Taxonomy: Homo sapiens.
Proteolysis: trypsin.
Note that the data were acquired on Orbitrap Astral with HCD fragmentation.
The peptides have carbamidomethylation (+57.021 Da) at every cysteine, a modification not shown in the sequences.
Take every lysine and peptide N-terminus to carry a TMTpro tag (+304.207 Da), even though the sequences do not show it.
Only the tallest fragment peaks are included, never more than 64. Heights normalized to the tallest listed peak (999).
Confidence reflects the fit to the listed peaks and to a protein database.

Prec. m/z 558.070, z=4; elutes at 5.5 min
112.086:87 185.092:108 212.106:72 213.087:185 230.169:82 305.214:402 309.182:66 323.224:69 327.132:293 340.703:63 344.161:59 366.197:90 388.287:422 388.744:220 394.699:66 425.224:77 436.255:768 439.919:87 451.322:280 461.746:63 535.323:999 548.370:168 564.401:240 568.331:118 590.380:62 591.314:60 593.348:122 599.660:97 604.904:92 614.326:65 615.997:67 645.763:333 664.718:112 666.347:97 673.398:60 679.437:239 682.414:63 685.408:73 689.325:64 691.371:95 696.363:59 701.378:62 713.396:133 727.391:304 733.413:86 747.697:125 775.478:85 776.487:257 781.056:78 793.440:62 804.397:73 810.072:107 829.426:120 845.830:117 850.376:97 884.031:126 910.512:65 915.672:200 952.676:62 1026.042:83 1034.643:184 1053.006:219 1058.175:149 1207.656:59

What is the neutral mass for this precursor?
It comes to 2228.251 Da, via (m/z − 1.00728) × 4.

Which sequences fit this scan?
1. MVPNDCKPDLK - 99%

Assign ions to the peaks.
y1 451.32
y2 564.40
y3 679.44
y4 776.49
y4 2+ 388.74
y5 2+ 604.90
b1 436.26
b2 535.32
b7 2+ 727.39
y7-H2O 2+ 733.41
int(PND) 327.13
intact tag 305.21

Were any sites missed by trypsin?
Missed sites: 0.

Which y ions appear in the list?
y1, y2, y3, y4 and y5.